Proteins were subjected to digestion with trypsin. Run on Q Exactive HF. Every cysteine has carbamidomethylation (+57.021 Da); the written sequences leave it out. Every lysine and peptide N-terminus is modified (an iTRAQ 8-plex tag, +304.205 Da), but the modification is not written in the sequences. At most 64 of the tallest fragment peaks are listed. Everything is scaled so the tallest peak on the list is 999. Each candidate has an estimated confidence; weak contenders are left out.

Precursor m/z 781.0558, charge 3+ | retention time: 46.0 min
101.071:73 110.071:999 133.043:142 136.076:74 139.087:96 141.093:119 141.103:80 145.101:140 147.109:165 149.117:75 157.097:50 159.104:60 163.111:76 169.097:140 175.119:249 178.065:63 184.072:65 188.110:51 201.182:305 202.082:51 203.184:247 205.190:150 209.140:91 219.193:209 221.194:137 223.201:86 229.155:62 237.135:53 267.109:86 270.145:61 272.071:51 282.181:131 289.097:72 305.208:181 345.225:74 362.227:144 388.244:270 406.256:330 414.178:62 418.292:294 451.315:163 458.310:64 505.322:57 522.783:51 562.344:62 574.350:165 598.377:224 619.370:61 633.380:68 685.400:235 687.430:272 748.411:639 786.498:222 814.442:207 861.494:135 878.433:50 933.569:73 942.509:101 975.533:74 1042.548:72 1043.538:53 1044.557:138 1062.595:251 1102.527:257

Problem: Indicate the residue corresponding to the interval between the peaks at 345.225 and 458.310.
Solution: They sit 113.085 apart, and that matches leucine or isoleucine (L/I) (residue mass 113.084).

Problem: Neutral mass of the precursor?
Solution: The value is 2340.146 Da, the product of (m/z − 1.00728) and 3.

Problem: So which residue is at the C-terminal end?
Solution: R, that is, arginine.

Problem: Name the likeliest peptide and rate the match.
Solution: ISGADINSICQESGM(ox)LAVR
Confidence: 90%

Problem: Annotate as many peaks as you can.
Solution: 101.07 = immonium Q, 133.04 = immonium C(cam), 175.12 = y1, 305.21 = tag ion, 345.23 = y3, 418.29 = b1, 458.31 = y4, 505.32 = b2, 562.34 = b3, 633.38 = b4, 748.41 = b5, 861.49 = b6, 878.43 = y8, 975.53 = b7, 1044.56 = b8-18, 1102.53 = y10-64
Looks chimeric with: TPALVFEHVNNTDFK [z=3] - 451.32 = y1, 574.35 = b3, 687.43 = b4, 786.50 = b5, 933.57 = b6